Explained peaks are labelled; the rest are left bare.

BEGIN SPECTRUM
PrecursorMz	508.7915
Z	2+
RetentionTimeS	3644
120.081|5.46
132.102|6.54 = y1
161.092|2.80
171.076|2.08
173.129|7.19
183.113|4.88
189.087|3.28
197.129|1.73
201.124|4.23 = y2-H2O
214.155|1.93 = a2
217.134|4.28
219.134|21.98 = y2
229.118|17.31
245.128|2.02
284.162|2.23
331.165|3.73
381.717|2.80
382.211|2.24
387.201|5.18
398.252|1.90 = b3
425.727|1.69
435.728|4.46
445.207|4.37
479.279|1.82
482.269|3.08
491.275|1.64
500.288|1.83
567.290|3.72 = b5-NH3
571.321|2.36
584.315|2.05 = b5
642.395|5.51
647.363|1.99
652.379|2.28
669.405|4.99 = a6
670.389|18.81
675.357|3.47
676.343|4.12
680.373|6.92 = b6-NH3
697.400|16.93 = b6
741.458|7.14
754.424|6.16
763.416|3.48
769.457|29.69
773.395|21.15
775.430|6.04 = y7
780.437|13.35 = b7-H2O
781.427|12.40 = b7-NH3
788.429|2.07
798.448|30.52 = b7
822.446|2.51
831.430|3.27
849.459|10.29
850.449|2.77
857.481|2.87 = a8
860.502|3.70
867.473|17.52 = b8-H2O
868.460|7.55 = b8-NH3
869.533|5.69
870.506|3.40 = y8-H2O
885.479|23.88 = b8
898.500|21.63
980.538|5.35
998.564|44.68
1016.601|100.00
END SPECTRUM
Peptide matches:
* QLREGLTSI (confident)
Error: +2.2 ppm; Intensity explained: 32%; Cleavages seen: 6 of 8; Observed mass: 1015.568 Da; Residues whose order the peaks leave open: Q1-L2, E4-G5

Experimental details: The biological source of the sample is Homo sapiens. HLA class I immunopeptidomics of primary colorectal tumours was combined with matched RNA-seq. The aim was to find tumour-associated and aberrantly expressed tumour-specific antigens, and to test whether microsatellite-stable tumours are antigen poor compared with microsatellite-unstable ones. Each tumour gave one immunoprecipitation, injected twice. Sample details: material: primary tumor tissue (colon); clinical group: colorectal adenocarcinoma; extract: HLA class I peptides (W6/32 immunoprecipitation). The spectra come from peptides that were not subjected to protease digestion. The spectra were recorded on Orbitrap Ascend.